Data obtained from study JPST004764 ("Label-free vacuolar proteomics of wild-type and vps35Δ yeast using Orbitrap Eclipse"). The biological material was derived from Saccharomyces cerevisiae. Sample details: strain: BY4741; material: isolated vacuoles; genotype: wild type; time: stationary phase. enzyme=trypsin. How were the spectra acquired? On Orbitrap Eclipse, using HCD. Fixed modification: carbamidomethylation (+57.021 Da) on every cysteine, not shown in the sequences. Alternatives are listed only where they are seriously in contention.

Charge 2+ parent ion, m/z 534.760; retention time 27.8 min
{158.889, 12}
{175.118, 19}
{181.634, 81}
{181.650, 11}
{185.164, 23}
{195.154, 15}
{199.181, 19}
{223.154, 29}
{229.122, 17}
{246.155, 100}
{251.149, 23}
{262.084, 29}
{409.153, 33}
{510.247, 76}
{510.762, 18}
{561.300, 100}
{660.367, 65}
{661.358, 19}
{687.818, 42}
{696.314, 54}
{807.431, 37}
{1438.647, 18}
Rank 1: M(+15.99)NFVSIDAR
Est. probability: 0.99
Other contenders: none in contention
Mods: oxidation on M1
Matched intensity: 48%
From protein: Protein disulfide-isomerase (PDI1, P17967)
Precursor neutral mass: 1067.505 Da
Stretches of unproven order: M1-N2, S5-D7
Identified fragments: [(561.300, "y_5"), (246.155, "y_2"), (660.367, "y_6"), (807.431, "y_7"), (409.153, "b_3"), (262.084, "b_2"), (175.118, "y_1"), (229.122, "y_4-NH3^2+")]